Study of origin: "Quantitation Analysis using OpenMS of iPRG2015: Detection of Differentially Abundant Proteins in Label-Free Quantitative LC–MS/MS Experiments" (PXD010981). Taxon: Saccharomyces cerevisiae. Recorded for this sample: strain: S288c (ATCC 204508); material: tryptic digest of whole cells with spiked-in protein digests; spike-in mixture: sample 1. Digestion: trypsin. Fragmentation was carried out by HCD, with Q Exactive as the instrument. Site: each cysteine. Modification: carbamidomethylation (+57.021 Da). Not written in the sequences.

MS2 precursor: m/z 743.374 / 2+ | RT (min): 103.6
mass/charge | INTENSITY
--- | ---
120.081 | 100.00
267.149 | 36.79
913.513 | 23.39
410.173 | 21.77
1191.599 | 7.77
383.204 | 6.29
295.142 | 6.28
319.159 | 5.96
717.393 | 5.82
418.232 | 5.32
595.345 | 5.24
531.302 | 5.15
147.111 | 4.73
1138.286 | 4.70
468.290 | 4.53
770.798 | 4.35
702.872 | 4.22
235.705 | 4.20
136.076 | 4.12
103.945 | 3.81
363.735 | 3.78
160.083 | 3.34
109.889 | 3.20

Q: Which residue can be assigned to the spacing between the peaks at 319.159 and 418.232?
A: The distance between the peaks is 99.073, which fits the residue mass of valine (V), 99.068.

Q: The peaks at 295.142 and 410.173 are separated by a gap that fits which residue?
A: A gap of 115.031 fits aspartate (D), residue mass 115.027.

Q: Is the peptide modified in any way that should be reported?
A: No modification to report.

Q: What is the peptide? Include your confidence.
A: FFDYPVWLVGDK
Match confidence: very strong, 99%

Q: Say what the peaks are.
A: 120.08 (imm F); 136.08 (imm Y); 147.11 (y1); 267.15 (a2); 295.14 (b2); 319.16 (y3); 383.20 (internal PVW); 410.17 (b3); 418.23 (y4); 717.39 (y6); 913.51 (y8); 1191.60 (y10)

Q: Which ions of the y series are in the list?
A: y1, y3, y4, y6, y8 and y10.

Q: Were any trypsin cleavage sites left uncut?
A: Count: 0.